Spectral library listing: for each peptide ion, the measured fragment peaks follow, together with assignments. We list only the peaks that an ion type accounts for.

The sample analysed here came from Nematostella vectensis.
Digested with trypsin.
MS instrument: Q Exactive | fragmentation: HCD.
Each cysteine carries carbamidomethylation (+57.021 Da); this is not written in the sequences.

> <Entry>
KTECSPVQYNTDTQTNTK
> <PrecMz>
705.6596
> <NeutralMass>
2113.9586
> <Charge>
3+
M/Z | RA | Ion
147.112 | 191 | y1
216.097 | 137 | int NT
217.082 | 122 | int TD
228.135 | 117 | int VQ
230.150 | 87 | b2
325.185 | 161 | int PVQ
343.150 | 154 | b6-H2O++
352.155 | 109 | b6++
445.713 | 162 | y8-H2O++
463.254 | 227 | y4
574.283 | 109 | y5-NH3
588.244 | 208 | b5-H2O
606.255 | 999 | b5
692.355 | 540 | y6
802.376 | 908 | b7
807.380 | 642 | y7
890.419 | 132 | y8-H2O
908.432 | 634 | y8
930.436 | 649 | b8
1005.455 | 171 | y9-NH3
1022.475 | 459 | y9
1185.538 | 500 | y10
How sure: 99%

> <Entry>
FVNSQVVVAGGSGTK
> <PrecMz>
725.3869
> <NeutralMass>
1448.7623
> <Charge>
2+
M/Z | RA | Ion
101.071 | 121 | imm. Q
120.081 | 644 | imm. F
129.102 | 999 | y1-H2O
130.086 | 36 | y1-NH3
147.113 | 64 | y1
174.087 | 46 | int NS-CO
202.082 | 64 | int NS
216.097 | 66 | int SQ
219.149 | 727 | a2
247.144 | 293 | b2
312.130 | 60 | int NSQ-H2O
330.142 | 264 | int NSQ
361.186 | 192 | b3
392.216 | 52 | y4
429.207 | 112 | int VNSQ
449.231 | 66 | y5
506.256 | 267 | y6
576.278 | 110 | b5
577.292 | 474 | y7
593.313 | 41 | y13-H2O++
675.349 | 41 | b6
676.360 | 410 | y8
775.429 | 676 | y9
857.465 | 137 | y10-NH3
874.496 | 466 | y10
985.529 | 45 | y11-NH3
1002.562 | 123 | y11
1089.579 | 153 | y12
1186.613 | 47 | y13-NH3
1203.635 | 205 | y13
How sure: 99%